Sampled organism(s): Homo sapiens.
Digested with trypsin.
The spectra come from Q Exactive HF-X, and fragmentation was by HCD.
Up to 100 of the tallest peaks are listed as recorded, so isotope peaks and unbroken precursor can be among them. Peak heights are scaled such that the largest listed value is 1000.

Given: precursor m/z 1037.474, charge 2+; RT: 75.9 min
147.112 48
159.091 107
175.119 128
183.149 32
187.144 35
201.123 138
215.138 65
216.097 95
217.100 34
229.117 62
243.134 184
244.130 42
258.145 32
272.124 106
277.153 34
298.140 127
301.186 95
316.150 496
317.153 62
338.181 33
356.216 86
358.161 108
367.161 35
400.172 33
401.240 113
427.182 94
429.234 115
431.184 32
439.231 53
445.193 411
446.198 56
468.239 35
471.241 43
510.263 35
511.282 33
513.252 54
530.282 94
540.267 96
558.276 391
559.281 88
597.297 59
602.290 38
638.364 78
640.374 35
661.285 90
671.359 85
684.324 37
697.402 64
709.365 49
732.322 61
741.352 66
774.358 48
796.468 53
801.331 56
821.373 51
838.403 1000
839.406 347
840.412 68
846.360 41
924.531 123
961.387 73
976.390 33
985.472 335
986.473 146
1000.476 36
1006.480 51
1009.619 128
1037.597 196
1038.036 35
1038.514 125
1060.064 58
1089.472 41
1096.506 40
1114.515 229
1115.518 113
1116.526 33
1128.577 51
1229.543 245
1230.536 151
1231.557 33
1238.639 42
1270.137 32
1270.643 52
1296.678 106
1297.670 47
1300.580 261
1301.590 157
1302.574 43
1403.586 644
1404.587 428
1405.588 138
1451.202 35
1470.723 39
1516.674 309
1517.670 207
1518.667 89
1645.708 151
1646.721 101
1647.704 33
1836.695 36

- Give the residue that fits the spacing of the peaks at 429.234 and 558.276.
  Observed difference: 129.042. Matching residue: glutamate (E). Residue mass: 129.043.

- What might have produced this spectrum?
  ISDLEICADEFPGSSATYR (almost certain)

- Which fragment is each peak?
  175.119 y1, 201.123 b2, 215.138 internal LE-CO, 217.100 internal IC, 229.117 internal DL, 243.134 internal LE, 298.140 b3-H2O, 316.150 b3, 317.153 b3 13C, 338.181 y2, 356.216 internal LEI, 358.161 internal DLE, 401.240 a4, 429.234 b4, 439.231 y3, 445.193 internal SDLE, 446.198 internal SDLE 13C, 471.241 internal DLEI, 510.263 y4, 530.282 a5, 540.267 b5-H2O, 558.276 b5, 559.281 b5 13C, 597.297 y5, 671.359 b6, 684.324 y6, 741.352 y7, 821.373 y8-NH3, 838.403 y8, 839.406 y8 13C, 840.412 y8 13C2, 985.472 y9, 986.473 y9 13C, 1089.472 b10, 1096.506 y10-H2O, 1114.515 y10, 1115.518 y10 13C, 1116.526 y10 13C2, 1229.543 y11, 1230.536 y11 13C, 1300.580 y12, 1301.590 y12 13C, 1403.586 y13, 1404.587 y13 13C, 1405.588 y13 13C2, 1516.674 y14, 1517.670 y14 13C, 1518.667 y14 13C2, 1645.708 y15, 1646.721 y15 13C
Probably mixed in: NTNTPNNWDTAFGHPQAYQGPATGDDDDWDEDWDGPK (4+), giving 147.112 y1, 216.097 b2, 301.186 y3, 602.290 y5, 846.360 y7, 961.387 y8